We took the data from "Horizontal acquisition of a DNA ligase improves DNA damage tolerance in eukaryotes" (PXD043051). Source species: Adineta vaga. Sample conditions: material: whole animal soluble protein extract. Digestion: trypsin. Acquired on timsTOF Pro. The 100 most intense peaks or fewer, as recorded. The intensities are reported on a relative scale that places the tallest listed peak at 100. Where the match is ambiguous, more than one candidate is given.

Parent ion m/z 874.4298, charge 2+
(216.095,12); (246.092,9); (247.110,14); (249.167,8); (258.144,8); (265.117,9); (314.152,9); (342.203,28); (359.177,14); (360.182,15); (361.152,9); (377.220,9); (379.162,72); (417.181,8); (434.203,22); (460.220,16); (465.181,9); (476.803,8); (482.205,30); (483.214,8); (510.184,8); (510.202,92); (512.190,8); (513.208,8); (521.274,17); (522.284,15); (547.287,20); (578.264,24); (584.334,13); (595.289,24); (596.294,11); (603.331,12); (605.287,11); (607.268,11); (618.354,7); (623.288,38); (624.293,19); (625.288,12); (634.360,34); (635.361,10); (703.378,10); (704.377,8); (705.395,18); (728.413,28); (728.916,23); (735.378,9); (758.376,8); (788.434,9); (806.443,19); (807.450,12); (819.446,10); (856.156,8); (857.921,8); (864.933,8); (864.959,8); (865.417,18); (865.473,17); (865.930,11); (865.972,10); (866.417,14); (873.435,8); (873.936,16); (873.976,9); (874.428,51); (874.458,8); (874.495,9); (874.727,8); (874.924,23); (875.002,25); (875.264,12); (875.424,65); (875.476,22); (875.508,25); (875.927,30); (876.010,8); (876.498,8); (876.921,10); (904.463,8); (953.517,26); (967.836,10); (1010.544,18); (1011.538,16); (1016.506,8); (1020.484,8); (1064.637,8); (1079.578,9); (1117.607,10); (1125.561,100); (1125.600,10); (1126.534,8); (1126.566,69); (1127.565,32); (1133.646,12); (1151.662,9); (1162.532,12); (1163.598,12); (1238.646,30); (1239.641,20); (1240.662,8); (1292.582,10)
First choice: YTNMIN(deam)GFTALC(cam)LTK
Assignment confidence: firm, 99%
Lower-ranked matches: nothing close
Molecular formula: C77H122N18O24S2
Calculated monoisotopic mass: 1746.8321 Da
Mass error: +7.4 ppm
Explained intensity: 48%
Bonds covered: 10 of 14
Order taken from the database: Y1-T2, C12-K15
Assigned peaks:
mz,ion
521.274,y4
634.360,y5
705.395,y6
806.443,y7
953.517,y8
1010.544,y9
1125.561,y10
1238.646,y11
265.117,b2
379.162,b3
510.202,b4
623.288,b5
788.434,y7-H2O
247.110,b2-H2O
361.152,b3-H2O
482.205,a4
595.289,a5
865.417,parent-H2O++
874.428,parent++
359.177,internal-NMI
417.181,internal-MIN(deam)G
460.220,internal-TNMI
596.294,a5 iso1
624.293,b5 iso1
635.361,y5 iso1
807.450,y7 iso1
1126.566,y10 iso1
1127.565,y10 iso2
1239.641,y11 iso1